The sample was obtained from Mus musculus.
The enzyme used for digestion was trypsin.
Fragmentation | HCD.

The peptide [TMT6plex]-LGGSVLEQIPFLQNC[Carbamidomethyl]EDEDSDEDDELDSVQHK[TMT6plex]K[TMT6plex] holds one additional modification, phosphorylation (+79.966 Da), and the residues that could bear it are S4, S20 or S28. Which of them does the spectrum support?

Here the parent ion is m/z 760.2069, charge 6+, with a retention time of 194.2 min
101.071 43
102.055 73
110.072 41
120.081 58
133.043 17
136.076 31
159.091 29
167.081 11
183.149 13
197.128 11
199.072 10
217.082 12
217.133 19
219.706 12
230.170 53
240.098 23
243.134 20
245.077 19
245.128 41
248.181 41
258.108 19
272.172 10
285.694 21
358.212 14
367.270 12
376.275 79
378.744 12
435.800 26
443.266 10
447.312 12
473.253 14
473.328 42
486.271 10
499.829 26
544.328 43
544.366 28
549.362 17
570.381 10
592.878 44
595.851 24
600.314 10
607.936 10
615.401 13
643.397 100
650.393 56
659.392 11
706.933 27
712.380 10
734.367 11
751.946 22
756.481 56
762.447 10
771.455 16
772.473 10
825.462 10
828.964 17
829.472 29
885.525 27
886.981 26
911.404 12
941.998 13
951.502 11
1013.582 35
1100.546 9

The modification is assigned to S20: [TMT6plex]-LGGSVLEQIPFLQNC[Carbamidomethyl]EDEDS[Phospho]DEDDELDSVQHK[TMT6plex]K[TMT6plex]. Take y6^2 at 592.878, y7^2 at 650.393 and y8^2 at 706.933: this evidence fits S20 and not S28. S20 fits b4 at 544.328, b5 at 643.397 and b6 at 756.481; the alternative, S4, fails to.

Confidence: confident
Labelled peaks: 376.275 y1; 367.270 y2^2; 435.800 y3^2; 499.829 y4^2; 549.362 y5^2; 592.878 y6^2; 650.393 y7^2; 706.933 y8^2; 771.455 y9^2; 828.964 y10^2; 544.328 b4; 643.397 b5; 756.481 b6; 885.525 b7; 1013.582 b8; 762.447 y9-H2O^2; 941.998 y12-H2O^2; 1100.546 y15-H3PO4^2; 615.401 a5; 217.082 internal-ED-CO; 217.133 internal-PF-CO; 240.098 internal-EQ-H2O; 243.134 internal-LE; 245.077 internal-ED; 245.128 internal-PF; 258.108 internal-EQ; 358.212 internal-IPF; 486.271 internal-QIPF; 600.314 internal-PFLQN; 101.071 Q immonium; 102.055 E immonium; 110.072 H immonium; 120.081 F immonium; 133.043 C(cam) immonium; 230.170 intact tag; 829.472 y10^2 M+1